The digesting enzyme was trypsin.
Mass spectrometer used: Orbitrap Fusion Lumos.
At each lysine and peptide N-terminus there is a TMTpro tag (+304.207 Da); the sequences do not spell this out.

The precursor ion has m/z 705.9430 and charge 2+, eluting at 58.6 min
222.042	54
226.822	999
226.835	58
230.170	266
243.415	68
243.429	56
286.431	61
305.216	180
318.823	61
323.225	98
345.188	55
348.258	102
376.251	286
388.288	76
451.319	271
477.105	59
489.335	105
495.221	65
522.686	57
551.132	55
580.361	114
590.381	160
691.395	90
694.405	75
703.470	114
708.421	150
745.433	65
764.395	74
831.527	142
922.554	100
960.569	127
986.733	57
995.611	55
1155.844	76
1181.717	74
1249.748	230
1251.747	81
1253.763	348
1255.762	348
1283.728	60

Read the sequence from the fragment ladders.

For precursor m/z 705.9430 and charge 2+: neutral mass 1409.871 Da.

Take water plus a proton (19.018) as the start and read the y series from the C-terminus:
y1 451.319: +432.301 = K(+304.21)
y2 580.361: +129.042 = E
y3 708.421: +128.060 = Q
y5 922.554: +214.133 = a gap that may be L/I + T (this step gives no order)
Difference between MH+ and the last y ion: 488.32 = a gap that may be A + L/I, after taking off the terminal +304.21 (this step gives no order)

The b ladder begins at 1.007 (a proton) and is read from the N-terminus:
b1 376.251: +375.244 = A with the terminal +304.21
b2 489.335: +113.084 = L/I
b3 590.381: +101.046 = T
b4 703.470: +113.089 = L/I
b5 831.527: +128.057 = Q
b6 960.569: +129.042 = E
The whole peptide (MH+ - H2O) lies 432.30 above the last b ion, matching K(+304.21)

The matched peptide reads ALTLQEK and has a calculated mass of 1409.874 Da. The masses do not tell L from I, so that choice is not read from the ladders.

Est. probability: 0.99
Peak annotations: b1 (376.25); y1 (451.32); cleaved tag (305.22); b3 (590.38); y3 (708.42); b5 (831.53); b6 (960.57); b4 (703.47); y2 (580.36); b2 (489.34); a1 (348.26); y5 (922.55); y3-NH3 (691.40)